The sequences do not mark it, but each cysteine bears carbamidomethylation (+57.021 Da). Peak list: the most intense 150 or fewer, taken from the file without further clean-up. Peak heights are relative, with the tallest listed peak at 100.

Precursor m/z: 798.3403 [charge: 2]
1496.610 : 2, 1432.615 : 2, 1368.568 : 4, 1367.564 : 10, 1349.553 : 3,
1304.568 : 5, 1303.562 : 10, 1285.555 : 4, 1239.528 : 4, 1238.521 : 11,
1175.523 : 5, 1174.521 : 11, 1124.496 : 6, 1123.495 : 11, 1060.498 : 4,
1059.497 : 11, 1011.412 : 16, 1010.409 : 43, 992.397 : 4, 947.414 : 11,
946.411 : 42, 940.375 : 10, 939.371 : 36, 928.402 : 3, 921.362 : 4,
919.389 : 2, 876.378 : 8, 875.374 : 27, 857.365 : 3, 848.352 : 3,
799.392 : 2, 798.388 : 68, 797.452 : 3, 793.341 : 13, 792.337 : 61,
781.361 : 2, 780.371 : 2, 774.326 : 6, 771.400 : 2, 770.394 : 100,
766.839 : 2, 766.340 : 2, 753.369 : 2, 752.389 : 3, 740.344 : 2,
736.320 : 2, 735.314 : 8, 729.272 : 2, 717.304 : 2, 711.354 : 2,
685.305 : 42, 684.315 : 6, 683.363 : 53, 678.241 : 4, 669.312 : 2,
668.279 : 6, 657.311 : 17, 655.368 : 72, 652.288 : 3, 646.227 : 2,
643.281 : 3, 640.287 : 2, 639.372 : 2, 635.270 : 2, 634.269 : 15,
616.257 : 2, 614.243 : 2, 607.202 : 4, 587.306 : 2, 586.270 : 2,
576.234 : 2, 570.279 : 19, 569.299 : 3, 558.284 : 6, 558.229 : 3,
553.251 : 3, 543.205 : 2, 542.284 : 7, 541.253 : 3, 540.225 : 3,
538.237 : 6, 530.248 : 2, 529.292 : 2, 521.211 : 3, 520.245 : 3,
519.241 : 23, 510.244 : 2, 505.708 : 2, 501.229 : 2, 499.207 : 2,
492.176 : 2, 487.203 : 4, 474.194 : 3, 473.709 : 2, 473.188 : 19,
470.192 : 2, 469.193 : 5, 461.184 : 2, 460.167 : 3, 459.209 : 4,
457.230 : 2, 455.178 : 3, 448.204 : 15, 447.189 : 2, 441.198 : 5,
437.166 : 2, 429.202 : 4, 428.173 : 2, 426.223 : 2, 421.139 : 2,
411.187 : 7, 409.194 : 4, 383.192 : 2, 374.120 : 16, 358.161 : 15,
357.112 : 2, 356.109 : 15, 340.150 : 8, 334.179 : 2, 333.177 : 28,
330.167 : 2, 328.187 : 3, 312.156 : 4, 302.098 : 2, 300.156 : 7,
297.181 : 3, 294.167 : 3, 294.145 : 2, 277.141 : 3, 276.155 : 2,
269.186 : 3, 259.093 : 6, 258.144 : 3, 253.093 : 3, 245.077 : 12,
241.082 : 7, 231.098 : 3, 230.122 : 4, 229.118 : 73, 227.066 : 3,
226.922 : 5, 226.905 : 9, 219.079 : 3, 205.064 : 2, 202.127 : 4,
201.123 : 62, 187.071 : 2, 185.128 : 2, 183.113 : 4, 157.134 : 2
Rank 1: VEQ[Deamidated]DLAM[Oxidation]GTDADGEK
Match confidence: high
Lower-ranked matches: -
Theoretical neutral mass: 1594.6668 Da
Explained intensity: 59%
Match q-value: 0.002
From protein: Sec1-like protein (O62547)
Precursor neutral mass: 1594.666 Da
What each peak is:
157.13  internal LA-CO
185.13  internal LA
187.07  internal DA
201.12  a2
202.13  a2 isotope
205.06  internal M[Oxidation]G
219.08  internal AM[Oxidation]
229.12  b2
230.12  b2 isotope
231.10  internal EQ[Deamidated]-CO
241.08  internal EQ[Deamidated]-H2O
245.08  internal Q[Deamidated]D
258.14  y2-H2O
259.09  internal EQ[Deamidated]
276.16  y2
300.16  internal DLA
302.10  internal DAD
330.17  a3
333.18  y3
334.18  y3 isotope
340.15  b3-H2O
356.11  internal EQ[Deamidated]D-H2O
357.11  internal EQ[Deamidated]D-H2O isotope
358.16  b3
374.12  internal EQ[Deamidated]D
421.14  internal M[Oxidation]GTD
447.19  internal DLAM[Oxidation]
448.20  y4
455.18  b4-H2O
461.18  y9-H2O++
473.19  b4
473.71  y10-CH4SO++
474.19  b4 isotope
487.20  internal EQ[Deamidated]DL
501.23  y5-H2O
505.71  y10++
519.24  y5
520.25  y5 isotope
553.25  y11-H2O++
586.27  b5
616.26  y6-H2O
634.27  y6
635.27  y6 isotope
640.29  b6-NH3
657.31  b6
717.30  y7-H2O
735.31  y7
736.32  y7 isotope
740.34  b7-CH4SO
766.34  precursor-CH4SO++
766.84  precursor-CH4SO++ isotope
774.33  y8-H2O
792.34  y8
793.34  y8 isotope
875.37  y9-CH4SO
876.38  y9-CH4SO isotope
921.36  y9-H2O
939.37  y9
940.38  y9 isotope
946.41  y10-CH4SO
947.41  y10-CH4SO isotope
992.40  y10-H2O
1010.41  y10
1011.41  y10 isotope
1059.50  y11-CH4SO
1060.50  y11-CH4SO isotope
1123.50  y11
1124.50  y11 isotope
1174.52  y12-CH4SO
1175.52  y12-CH4SO isotope
1238.52  y12
1239.53  y12 isotope
1303.56  y13-CH4SO
1304.57  y13-CH4SO isotope
1349.55  y13-H2O
1367.56  y13
1368.57  y13 isotope
1432.62  y14-CH4SO
1496.61  y14

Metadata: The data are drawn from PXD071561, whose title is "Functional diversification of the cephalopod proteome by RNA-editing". The sample was taken from Doryteuthis pealeii. The study examines how extensive ADAR-mediated RNA editing in the squid Doryteuthis pealeii diversifies its proteome. Recoded peptides were measured by quantitative proteomics, together with acetylation, ADP-ribosylation and ubiquitin enrichments and matching abundance runs, to assess effects on protein stability, localization, modifications and activity. Digestion: trypsin. Mass spectrometer Orbitrap Exploris 480, fragmentation HCD.